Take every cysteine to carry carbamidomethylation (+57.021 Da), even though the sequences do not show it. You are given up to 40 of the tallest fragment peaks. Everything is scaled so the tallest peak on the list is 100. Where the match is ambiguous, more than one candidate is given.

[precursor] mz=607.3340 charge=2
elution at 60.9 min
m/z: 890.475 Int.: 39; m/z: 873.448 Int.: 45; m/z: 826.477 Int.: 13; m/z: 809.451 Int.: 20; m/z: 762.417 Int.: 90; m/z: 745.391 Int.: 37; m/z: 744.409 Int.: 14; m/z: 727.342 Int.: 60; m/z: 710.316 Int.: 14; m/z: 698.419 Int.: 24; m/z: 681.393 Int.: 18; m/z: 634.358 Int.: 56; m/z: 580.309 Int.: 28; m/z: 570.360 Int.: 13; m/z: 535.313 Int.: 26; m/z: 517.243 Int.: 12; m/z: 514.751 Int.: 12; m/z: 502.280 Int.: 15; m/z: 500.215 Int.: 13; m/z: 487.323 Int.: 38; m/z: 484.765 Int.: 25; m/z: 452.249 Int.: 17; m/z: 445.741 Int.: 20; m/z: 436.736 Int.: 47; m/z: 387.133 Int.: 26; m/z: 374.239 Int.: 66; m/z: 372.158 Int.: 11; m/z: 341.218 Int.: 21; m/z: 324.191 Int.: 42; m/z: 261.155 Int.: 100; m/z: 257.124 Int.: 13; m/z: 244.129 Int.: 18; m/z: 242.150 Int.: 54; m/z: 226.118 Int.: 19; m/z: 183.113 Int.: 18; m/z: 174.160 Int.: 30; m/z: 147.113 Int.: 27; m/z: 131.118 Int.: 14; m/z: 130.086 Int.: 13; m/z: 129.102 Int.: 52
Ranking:
1. [-17.0265]-QVLQQM[+15.9949]ILNK (99%)
Elemental formula: C53H92N14O16S; Monoisotopic mass: 1212.6536 Da; Mass error: -0.2 ppm; Intensity explained: 78%; Order not shown by the fragments: Q1-V2
Peak identities:
261.155	y2
762.417	y6
374.239	y3
727.342	b6
634.358	y5
242.150	int(LQ)
129.102	y1-18
873.448	y7-17
324.191	b3
890.475	y7
487.323	y4
745.391	y6-17
580.309	b5
147.113	y1
698.419	y6-64
341.218	int(VLQ)
445.741	y7^2
183.113	a2
244.129	y2-17
452.249	b4
502.280	y8^2
710.316	b6-17
826.477	y7-64
570.360	y5-64
257.124	int(QQ)
130.086	y1-17
517.243	int(LQQM[+15.9949])

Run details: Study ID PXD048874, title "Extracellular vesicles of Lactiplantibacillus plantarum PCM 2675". Experimental condition: organism: Lactiplantibacillus plantarum; strain: PCM 2675; material: extracellular vesicles; medium: MRS agar. Proteins were proteolysed with trypsin. Source instrument: Q Exactive HF.